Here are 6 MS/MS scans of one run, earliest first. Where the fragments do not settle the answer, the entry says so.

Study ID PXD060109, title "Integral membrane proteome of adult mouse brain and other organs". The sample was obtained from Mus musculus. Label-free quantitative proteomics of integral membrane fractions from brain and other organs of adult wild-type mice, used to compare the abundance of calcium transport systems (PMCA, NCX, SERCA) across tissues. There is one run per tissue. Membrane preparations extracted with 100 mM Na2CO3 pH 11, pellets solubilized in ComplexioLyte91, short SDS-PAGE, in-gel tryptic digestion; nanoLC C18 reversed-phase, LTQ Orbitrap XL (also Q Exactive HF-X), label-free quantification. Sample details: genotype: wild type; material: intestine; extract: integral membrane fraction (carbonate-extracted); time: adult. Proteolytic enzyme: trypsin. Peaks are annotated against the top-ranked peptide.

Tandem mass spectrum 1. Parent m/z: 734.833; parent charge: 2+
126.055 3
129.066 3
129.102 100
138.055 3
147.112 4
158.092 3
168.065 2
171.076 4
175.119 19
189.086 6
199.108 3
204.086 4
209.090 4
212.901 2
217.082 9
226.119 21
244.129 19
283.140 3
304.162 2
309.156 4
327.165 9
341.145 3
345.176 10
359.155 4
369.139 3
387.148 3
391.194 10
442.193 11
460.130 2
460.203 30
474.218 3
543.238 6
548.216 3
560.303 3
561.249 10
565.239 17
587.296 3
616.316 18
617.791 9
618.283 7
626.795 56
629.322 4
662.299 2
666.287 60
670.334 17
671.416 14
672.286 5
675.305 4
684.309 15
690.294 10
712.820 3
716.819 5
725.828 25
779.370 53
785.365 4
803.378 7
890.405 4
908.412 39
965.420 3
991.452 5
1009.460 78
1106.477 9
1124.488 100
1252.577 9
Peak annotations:
ion	m/z
y1-NH3	158.092
y1	175.119
a2	189.086
b2	217.082
int(DK)	244.129
y2	304.162
b3-H2O	327.165
b3	345.176
int(DKD)	359.155
y3	391.194
b4-H2O	442.193
b4	460.203
int(KDTE)	474.218
b5-H2O	543.238
y4-NH3	548.216
b5	561.249
y4	565.239
y10-H2O(2+)	617.791
y10-NH3(2+)	618.283
y10(2+)	626.795
a6	662.299
y5	666.287
b6-H2O	672.286
y11-H2O(2+)	675.305
y11(2+)	684.309
b6	690.294
precursor-H2O(2+)	725.828
y6	779.370
b7-H2O	785.365
b7	803.378
y7-H2O	890.405
y7	908.412
y8-H2O	991.452
y8	1009.460
y9-H2O	1106.477
y9	1124.488
y10	1252.577
Match: TDKDTEITC[Propionamide]SER [90%]

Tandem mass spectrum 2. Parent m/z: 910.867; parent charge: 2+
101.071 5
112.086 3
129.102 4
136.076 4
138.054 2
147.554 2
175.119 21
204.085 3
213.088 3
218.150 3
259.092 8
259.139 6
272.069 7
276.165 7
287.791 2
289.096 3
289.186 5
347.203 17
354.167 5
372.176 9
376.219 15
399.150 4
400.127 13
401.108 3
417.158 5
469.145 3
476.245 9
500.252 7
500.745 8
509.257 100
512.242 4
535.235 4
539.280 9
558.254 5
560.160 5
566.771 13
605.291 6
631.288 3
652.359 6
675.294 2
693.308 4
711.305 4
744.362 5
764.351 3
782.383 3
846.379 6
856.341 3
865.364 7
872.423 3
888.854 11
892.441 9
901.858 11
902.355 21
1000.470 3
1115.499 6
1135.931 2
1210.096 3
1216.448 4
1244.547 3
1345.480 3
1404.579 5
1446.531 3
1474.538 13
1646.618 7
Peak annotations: none
Match: no peptide assigned

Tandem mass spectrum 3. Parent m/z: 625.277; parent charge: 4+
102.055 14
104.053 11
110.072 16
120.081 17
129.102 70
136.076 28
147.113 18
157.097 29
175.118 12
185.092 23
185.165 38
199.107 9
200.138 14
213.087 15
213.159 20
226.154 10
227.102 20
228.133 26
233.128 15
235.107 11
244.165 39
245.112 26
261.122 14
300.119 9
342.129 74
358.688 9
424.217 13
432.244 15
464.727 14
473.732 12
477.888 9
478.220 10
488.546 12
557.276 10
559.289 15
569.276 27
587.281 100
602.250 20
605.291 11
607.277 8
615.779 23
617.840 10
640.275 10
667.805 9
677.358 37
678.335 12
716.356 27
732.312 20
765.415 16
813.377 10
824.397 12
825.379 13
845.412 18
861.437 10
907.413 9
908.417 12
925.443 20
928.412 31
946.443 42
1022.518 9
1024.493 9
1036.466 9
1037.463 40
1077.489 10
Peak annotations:
ion	m/z
a1	102.055
imm(M)	104.053
imm(H)	110.072
imm(F)	120.081
y1-H2O	129.102
imm(Y)	136.076
y1	147.113
y2-H2O	226.154
y2	244.165
y6(2+)	358.688
b4-H2O	424.217
y4	432.244
y8-H2O(2+)	464.727
y8(2+)	473.732
b5-H2O	587.281
b5	605.291
b7-H2O	813.377
y7	845.412
Match: ESKPYPED[Methyl]PSC[Carbamidomethyl]TM[Oxidation]TEFHSTPK [30%]

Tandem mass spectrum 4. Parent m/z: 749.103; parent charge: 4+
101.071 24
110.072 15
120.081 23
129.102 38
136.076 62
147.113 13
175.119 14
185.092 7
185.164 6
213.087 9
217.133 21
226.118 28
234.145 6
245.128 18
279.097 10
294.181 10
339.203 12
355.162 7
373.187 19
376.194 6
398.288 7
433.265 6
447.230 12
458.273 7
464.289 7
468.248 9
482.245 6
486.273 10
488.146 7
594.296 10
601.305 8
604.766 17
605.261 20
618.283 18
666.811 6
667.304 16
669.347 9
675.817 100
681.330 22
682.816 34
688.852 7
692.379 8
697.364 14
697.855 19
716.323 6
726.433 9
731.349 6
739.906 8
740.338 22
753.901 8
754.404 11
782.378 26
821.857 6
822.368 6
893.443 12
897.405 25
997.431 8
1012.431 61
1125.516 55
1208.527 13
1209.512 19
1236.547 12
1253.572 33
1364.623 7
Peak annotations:
ion	m/z
imm(Q)	101.071
imm(F)	120.081
y1-H2O	129.102
imm(Y)	136.076
y1	147.113
y2	294.181
b3	398.288
b8(2+)	433.265
y4	464.289
y10(2+)	604.766
b12(2+)	669.347
b13-H2O(2+)	688.852
b13(2+)	697.855
b14(2+)	754.404
b16(2+)	893.443
y10	1208.527
Match: RIKPEGAIQN[Deamidated]NDGLYDPDC[Carbamidomethyl]DEQGLFK [40%]; or RIKPEGAIQNN[Deamidated]DGLYDPDC[Carbamidomethyl]DEQGLFK [35%]; or RIKPEGAIQ[Deamidated]NNDGLYDPDC[Carbamidomethyl]DEQGLFK [10%]
Localization is not certain.

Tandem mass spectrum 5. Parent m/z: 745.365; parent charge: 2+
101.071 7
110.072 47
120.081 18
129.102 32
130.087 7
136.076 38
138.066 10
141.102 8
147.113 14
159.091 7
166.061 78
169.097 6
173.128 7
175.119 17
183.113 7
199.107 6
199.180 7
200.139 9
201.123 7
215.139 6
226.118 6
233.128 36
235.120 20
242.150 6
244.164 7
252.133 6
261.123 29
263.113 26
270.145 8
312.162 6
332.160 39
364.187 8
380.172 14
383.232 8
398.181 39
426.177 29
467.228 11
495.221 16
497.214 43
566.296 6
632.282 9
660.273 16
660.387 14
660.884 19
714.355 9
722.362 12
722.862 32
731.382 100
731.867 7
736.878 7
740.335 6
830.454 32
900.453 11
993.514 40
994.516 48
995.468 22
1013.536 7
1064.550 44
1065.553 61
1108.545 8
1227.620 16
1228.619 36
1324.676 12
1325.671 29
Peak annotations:
ion	m/z
imm(H)	110.072
imm(F)	120.081
imm(Y)	136.076
a1	138.066
b1	166.061
y1	175.119
int(AGP)	226.118
int(PY-CO)	233.128
a2	235.120
int(PY)	261.123
b2	263.113
y3-NH3	312.162
int(PYA)	332.160
b6(2+)	380.172
a3	398.181
b3	426.177
int(PYAY)	495.221
b4	497.214
a5	632.282
b5	660.273
y7-NH3	714.355
y7	731.382
y8	830.454
y9	993.514
y9+i	994.516
y10	1064.550
y11	1227.620
y12	1324.676
Match: [Formyl]-HPYAYVPFSAGPR [85%]

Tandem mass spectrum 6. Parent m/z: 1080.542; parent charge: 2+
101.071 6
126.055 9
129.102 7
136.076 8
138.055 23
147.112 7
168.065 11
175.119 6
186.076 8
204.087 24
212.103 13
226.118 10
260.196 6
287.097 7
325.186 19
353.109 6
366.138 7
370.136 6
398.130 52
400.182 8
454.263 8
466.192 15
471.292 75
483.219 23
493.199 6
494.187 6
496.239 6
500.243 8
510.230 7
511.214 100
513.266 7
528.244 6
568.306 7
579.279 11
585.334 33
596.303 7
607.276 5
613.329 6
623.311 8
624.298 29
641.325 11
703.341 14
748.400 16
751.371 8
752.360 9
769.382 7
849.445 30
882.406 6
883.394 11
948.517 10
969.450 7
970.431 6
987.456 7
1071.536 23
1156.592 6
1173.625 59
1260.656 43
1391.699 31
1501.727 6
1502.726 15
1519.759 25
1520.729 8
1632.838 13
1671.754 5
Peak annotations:
ion	m/z
a1	101.071
y1-H2O	129.102
imm(Y)	136.076
y1	147.112
int(NP)	212.103
int(PQ)	226.118
y2	260.196
int(N[Deamidated]GN)	287.097
int(PQV)	325.186
b4-NH3	398.130
int(N[Deamidated]GNL)	400.182
y4-NH3	454.263
y4	471.292
a5	500.243
b5-H2O	510.230
b5-NH3	511.214
b5	528.244
y5-NH3	568.306
y5	585.334
a6	613.329
b6-H2O	623.311
b6-NH3	624.298
b6	641.325
int(PQVTYN)	703.341
y6	748.400
b7-H2O	751.371
b7-NH3	752.360
b7	769.382
y7	849.445
b8-H2O	882.406
b8-NH3	883.394
y8	948.517
b9-H2O	969.450
b9-NH3	970.431
b9	987.456
precursor-H2O(2+)	1071.536
y10-NH3	1156.592
y10	1173.625
y11	1260.656
y12	1391.699
y13-NH3	1502.726
y13	1519.759
y14	1632.838
Match: QN[Deamidated]GNLLQMSPQVTYNPNLK [95%]